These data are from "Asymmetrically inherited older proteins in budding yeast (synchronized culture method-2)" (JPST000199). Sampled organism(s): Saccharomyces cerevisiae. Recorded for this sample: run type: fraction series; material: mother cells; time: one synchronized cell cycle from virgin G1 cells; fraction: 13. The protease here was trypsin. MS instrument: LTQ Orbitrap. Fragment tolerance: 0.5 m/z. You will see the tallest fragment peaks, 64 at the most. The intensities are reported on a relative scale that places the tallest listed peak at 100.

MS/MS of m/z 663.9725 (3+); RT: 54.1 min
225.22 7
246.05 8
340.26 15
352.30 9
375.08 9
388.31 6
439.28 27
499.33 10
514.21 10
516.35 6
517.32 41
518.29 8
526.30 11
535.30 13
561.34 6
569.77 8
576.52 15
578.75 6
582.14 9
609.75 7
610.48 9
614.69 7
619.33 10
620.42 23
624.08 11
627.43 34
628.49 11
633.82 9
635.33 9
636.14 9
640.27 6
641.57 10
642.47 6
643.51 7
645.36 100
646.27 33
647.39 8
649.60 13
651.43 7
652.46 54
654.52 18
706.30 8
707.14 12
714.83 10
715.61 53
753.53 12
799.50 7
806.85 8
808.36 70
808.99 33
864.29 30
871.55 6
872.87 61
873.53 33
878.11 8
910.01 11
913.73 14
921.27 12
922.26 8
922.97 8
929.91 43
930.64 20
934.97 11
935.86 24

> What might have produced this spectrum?
MNEWC[Carbamidomethyl]IEHHGNSGLTAK[Label:13C(6)]
Confidence: 0.99

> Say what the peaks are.
b2 246.05
b3 375.08
y10^2+ 514.21
b4 561.34
y11-H2O^2+ 569.77
y11^2+ 578.75
b9-H2O^2+ 610.48
b9^2+ 619.33
y16^3+ 620.42
y12^2+ 635.33
y13-H2O^2+ 706.30
y13^2+ 715.61
y8 753.53
y14-H2O^2+ 799.50
y14^2+ 808.36
y15^2+ 872.87
y16^2+ 929.91